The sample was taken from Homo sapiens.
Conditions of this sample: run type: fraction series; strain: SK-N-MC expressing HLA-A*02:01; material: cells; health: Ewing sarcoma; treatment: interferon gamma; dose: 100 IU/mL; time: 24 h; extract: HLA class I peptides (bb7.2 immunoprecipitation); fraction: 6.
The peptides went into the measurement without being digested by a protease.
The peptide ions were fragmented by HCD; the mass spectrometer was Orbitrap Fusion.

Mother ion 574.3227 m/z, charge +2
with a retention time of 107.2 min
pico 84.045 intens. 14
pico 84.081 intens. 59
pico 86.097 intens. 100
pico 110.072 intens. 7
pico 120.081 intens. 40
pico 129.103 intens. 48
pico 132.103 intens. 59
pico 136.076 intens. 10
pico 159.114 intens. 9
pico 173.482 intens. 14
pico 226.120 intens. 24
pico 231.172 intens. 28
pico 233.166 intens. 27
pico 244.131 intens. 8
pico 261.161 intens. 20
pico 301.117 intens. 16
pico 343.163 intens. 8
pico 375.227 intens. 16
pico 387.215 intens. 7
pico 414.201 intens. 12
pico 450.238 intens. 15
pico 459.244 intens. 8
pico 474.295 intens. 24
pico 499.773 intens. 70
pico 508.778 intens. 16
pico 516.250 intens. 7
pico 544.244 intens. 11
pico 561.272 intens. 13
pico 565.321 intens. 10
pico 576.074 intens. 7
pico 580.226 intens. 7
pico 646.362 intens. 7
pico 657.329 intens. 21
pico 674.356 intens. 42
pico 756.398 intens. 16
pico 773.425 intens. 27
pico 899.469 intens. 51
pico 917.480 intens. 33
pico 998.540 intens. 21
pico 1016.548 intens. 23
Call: FLADNIVGSVL, very strong, 99%
Modifications: none; Explained intensity: 69%; Backbone bonds with an ion: 6 of 10; Source protein: Disintegrin and metalloproteinase domain-containing protein 17 (ADAM17, P78536); Organism: Homo sapiens; Measured neutral mass: 1146.631 Da; Order taken from the database: F1-L2, A3-N5, G8-S9
Explained peaks:
immonium L/I 86.097
immonium F 120.081
y1 132.103
int(VGS-H2O) 226.120
y2 231.172
a2 233.166
int(VGS) 244.131
b2 261.161
int(ADN) 301.117
int(DNI) 343.163
y4 375.227
int(LADN) 414.201
y5 474.295
b5-NH3 544.244
b5 561.272
precursor-H2O 2+ 565.321
a6 646.362
b6-NH3 657.329
b6 674.356
b7-NH3 756.398
b7 773.425
b9-H2O 899.469
b9 917.480
b10-H2O 998.540
b10 1016.548